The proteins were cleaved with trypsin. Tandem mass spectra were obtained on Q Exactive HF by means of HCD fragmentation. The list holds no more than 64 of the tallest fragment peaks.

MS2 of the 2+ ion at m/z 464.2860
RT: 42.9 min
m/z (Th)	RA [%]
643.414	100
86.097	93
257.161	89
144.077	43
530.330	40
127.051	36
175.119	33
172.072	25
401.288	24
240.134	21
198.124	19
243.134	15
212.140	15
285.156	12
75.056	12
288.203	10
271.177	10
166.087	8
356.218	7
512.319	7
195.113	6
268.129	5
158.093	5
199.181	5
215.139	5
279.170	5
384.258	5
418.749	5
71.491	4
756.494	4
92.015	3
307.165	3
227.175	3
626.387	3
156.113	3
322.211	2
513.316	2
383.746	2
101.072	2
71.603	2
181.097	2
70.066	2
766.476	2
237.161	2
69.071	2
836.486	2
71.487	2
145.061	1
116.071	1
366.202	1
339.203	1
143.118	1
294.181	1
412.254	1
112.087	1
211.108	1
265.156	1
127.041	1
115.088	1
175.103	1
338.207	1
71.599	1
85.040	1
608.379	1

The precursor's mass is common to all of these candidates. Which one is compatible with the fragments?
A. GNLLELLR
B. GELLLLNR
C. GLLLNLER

Result: A, GNLLELLR. In terms of matched b and y ions, the counts are 9 for A, 1 for B and 1 for C.

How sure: 0.99
Assignments: 175.119 -> y1, 288.203 -> y2, 401.288 -> y3, 530.330 -> y4, 643.414 -> y5, 322.211 -> y5(2+), 756.494 -> y6, 172.072 -> b2, 285.156 -> b3, 158.093 -> y1-NH3, 271.177 -> y2-NH3, 384.258 -> y3-NH3, 512.319 -> y4-H2O, 626.387 -> y5-NH3, 268.129 -> b3-NH3, 144.077 -> a2, 257.161 -> a3, 199.181 -> internal LL-CO, 215.139 -> internal LE-CO, 227.175 -> internal LL, 243.134 -> internal LE, 338.207 -> internal LLE-H2O, 356.218 -> internal LLE, 86.097 -> imm. L/I, 112.087 -> imm. R-NH3